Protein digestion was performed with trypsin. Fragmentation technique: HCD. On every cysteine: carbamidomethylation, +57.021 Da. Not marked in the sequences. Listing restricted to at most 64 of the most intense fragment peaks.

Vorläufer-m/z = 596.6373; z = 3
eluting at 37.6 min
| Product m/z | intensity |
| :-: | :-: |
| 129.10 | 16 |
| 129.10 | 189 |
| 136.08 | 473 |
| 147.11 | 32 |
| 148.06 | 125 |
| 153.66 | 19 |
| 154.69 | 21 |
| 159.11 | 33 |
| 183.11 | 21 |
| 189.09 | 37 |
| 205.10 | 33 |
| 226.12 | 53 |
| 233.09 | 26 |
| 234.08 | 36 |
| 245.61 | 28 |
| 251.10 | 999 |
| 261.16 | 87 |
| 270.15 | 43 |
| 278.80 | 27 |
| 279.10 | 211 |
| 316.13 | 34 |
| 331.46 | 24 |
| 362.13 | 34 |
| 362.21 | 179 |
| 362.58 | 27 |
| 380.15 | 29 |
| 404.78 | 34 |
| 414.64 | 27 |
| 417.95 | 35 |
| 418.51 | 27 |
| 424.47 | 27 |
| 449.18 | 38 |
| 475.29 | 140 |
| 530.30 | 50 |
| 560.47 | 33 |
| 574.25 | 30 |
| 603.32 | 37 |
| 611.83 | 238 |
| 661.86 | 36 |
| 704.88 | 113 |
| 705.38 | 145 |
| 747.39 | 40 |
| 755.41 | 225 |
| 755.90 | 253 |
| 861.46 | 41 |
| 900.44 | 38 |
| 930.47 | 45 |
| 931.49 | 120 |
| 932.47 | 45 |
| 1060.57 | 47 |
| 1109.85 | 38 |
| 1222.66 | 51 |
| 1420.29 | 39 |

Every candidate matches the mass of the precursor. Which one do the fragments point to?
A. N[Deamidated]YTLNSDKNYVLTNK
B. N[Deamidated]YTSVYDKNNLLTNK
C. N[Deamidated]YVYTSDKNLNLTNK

Result: B, N[Deamidated]YTSVYDKNNLLTNK. Compare the matched b and y ions: 7 for A, 10 for B and 6 for C.

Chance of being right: 0.99
Annotation: 147.11 -> y1 +K, 261.16 -> y2 +N, 362.21 -> y3 +T, 475.29 -> y4 +L, 530.30 -> y9^2, 1222.66 -> y10 +Y, 611.83 -> y10^2, 704.88 -> y12^2 +SV, 755.41 -> y13^2 +T, 279.10 -> b2 +N[Deamidated]Y, 380.15 -> b3 +T, 129.10 -> y1-H2O, 603.32 -> y10-NH3^2, 362.13 -> b3-H2O, 449.18 -> b4-H2O, 251.10 -> a2, 189.09 -> int(TS), 136.08 -> Imm-Y, 705.38 -> y12^2 13C